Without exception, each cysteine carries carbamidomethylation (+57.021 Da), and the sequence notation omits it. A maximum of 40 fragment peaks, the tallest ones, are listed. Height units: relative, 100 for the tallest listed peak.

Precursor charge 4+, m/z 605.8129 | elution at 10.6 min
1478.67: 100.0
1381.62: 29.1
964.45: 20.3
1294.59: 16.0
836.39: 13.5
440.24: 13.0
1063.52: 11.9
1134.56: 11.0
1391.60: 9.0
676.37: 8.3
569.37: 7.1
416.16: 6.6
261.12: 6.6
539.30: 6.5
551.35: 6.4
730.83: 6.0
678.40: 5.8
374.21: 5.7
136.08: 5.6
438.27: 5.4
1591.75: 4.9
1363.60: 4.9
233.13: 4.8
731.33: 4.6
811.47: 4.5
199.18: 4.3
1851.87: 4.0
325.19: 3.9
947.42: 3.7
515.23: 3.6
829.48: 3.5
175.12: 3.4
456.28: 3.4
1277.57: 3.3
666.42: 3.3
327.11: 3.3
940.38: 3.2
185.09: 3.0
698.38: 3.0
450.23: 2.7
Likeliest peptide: LLQTLPYLPSCAVQCHVGHAR (0.99)
Molecular formula: C106H170N32O29S2 | Monoisotopic mass: 2419.2253 Da | Bonds covered: 15 of 20 | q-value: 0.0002 | Residues whose order the peaks leave open: L1-T4, G18-A20
Explained peaks: 175.12 = y1; 440.24 = y4; 539.30 = y5; 676.37 = y6; 836.39 = y7; 964.45 = y8; 1063.52 = y9; 1134.56 = y10; 1294.59 = y11; 1381.62 = y12; 1478.67 = y13; 1591.75 = y14; 1851.87 = y16; 456.28 = b4; 569.37 = b5; 666.42 = b6; 829.48 = b7; 947.42 = y8-NH3; 1277.57 = y11-NH3; 1363.60 = y12-H2O; 730.83 = y13-H2O++; 731.33 = y13-NH3++; 438.27 = b4-H2O; 551.35 = b5-H2O; 811.47 = b7-H2O; 199.18 = a2; 185.09 = internal PS; 233.13 = internal PY-CO; 261.12 = internal PY; 374.21 = internal LPY; 416.16 = internal PSCA; 515.23 = internal PSCAV; 136.08 = imm(Y)

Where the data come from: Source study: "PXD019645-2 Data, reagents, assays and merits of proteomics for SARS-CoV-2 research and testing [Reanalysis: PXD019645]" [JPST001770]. Digested with trypsin. The measurements were made on Orbitrap Fusion Lumos.